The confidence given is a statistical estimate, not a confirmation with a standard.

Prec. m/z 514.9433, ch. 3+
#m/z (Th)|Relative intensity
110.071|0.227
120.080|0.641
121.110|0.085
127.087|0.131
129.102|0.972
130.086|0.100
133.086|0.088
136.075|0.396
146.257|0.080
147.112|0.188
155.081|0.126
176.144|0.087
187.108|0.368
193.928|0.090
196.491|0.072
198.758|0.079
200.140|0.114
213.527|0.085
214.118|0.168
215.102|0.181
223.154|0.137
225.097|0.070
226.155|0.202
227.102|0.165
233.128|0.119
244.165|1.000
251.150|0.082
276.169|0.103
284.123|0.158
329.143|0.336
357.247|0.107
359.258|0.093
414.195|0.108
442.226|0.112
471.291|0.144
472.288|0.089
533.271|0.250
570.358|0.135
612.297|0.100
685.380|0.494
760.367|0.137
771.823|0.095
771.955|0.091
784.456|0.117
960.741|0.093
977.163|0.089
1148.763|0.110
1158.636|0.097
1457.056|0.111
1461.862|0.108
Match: FKAEGPEVDVNLPK (confident)
Modified residues: none
Chemical formula: C70H111N17O22
Calculated monoisotopic mass: 1541.8090 Da
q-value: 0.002
Source protein: AHNAK nucleoprotein (Ahnak, E9Q616)
Species: Mus musculus
Neutral mass: 1541.808 Da
Cleavage: one end was not made by the enzyme
Stretches of unproven order: F1-K2, A3-G5, P6-E7
Marked peaks:
- 147.112: y1 +K
- 244.165: y2 +P
- 357.247: y3 +L
- 471.291: y4 +N
- 570.358: y5 +V
- 685.380: y6 +D
- 784.456: y7 +V
- 276.169: b2 +FK
- 533.271: b5 +AEG
- 129.102: y1-H2O
- 130.086: y1-NH3
- 226.155: y2-H2O
- 284.123: internal-EGP
- 329.143: internal-DVN
- 442.226: internal-DVNL
- 120.080: imm. F

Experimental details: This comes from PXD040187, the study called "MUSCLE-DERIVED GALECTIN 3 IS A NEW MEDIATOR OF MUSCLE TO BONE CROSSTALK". The sample was obtained from Mus musculus. The protein sample was treated with trypsin for digestion. Note that the instrument was Q Exactive.